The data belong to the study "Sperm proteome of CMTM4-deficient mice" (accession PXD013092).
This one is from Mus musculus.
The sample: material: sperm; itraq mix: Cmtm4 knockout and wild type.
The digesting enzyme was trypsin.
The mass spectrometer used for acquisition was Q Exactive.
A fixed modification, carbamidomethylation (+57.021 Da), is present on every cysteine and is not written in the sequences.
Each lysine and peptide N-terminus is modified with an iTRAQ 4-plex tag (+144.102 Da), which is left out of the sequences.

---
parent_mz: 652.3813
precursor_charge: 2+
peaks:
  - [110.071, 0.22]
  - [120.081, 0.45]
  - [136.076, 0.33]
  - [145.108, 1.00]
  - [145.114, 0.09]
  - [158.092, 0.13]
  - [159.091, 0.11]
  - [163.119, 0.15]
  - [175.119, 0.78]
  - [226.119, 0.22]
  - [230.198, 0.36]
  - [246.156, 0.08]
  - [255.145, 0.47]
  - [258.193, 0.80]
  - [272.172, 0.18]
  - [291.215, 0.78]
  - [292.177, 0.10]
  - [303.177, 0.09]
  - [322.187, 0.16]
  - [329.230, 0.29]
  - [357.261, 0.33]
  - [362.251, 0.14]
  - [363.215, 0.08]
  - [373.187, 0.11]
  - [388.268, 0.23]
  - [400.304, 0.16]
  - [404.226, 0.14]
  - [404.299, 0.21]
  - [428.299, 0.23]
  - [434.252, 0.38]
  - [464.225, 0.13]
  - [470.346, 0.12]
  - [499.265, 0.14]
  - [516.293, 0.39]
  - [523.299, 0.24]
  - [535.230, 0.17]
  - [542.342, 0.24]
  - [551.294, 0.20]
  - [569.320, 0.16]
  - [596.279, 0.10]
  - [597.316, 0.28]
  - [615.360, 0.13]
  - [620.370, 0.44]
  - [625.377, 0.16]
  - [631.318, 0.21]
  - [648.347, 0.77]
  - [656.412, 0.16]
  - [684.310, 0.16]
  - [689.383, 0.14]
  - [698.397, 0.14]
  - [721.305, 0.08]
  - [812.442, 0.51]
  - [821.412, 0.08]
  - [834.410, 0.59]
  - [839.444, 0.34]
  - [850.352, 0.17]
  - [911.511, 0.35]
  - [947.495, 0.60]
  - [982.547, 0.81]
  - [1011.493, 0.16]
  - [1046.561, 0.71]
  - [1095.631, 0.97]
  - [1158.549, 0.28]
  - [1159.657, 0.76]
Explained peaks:
whole tag: 145.108
b1: 258.193
y1: 175.119
y5: 648.347
y9: 1046.561
y8: 947.495
y7: 834.410
immonium F: 120.081
a1: 230.198
b2: 357.261
y5-17: 631.318
y4: 551.294
b5: 656.412
y1-17: 158.092
b3: 470.346
int PQF: 373.187
Shortlist: {"LVLGEPQFTR": "90%"}
Modified residues: only the fixed ones
Formula: C57[13C]3H98N15[15N]O16
Calculated monoisotopic mass: 1302.7418 Da
Error: +4.8 ppm
Share of listed intensity explained: 37%
Cleavages seen: 6 of 9
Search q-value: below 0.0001
Protein match: Dynein regulatory complex protein 10 (Iqcd, Q9D3V1)
Location: 155-164
Neutral mass: 1302.748 Da
Stretches of unproven order: G4-E5, Q7-T9